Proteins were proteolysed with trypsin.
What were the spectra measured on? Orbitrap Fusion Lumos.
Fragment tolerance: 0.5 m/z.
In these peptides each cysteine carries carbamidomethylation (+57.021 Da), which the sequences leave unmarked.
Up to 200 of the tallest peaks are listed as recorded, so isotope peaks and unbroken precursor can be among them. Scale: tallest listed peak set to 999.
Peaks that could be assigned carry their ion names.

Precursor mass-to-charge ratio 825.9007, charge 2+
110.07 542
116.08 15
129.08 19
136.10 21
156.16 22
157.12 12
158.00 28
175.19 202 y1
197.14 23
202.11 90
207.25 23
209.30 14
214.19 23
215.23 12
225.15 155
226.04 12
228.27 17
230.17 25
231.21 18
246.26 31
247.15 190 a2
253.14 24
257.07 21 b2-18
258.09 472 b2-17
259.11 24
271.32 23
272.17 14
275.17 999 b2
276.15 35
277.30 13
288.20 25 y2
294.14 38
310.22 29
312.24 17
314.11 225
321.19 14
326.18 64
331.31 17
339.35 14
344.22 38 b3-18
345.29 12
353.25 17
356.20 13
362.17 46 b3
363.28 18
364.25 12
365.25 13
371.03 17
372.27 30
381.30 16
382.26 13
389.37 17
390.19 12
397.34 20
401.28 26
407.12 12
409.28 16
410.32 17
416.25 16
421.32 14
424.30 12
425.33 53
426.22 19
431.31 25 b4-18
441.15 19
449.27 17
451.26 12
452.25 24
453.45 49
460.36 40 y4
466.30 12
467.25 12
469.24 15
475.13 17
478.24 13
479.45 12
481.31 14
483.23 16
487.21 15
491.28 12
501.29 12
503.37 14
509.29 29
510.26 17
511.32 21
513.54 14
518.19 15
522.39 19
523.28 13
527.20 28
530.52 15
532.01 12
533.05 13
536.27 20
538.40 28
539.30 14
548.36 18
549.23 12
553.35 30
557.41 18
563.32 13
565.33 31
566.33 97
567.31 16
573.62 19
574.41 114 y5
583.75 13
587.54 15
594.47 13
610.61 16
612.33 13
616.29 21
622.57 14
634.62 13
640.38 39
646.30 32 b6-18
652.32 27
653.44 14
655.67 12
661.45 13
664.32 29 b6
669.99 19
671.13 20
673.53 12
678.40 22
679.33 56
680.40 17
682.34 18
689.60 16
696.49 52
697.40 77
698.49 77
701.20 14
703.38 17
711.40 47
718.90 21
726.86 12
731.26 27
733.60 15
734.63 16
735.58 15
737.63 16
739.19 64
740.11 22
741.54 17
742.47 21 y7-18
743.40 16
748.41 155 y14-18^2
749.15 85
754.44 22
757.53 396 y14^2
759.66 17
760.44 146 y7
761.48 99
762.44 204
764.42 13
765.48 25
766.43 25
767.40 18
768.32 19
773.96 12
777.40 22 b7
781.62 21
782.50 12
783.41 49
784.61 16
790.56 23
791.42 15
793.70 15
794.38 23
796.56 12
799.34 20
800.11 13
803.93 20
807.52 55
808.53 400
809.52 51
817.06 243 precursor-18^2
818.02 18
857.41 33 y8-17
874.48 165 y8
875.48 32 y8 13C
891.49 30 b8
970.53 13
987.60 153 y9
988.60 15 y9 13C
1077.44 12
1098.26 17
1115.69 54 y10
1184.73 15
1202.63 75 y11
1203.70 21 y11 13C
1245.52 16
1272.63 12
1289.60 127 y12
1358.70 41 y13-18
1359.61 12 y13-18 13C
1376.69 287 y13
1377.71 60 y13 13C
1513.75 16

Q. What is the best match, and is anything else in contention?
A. HHSSSQLNGENATLR
Reliability: almost certain, 99%

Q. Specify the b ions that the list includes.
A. b2, b3, b6, b7 and b8.

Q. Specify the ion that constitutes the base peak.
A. m/z 275.17 is identified as b2, representing the first 2 residues (HH), charge 1+.

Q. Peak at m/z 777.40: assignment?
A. You are looking at b7 at m/z 777.40, which corresponds to the first 7 residues (HHSSSQL), charge 1+.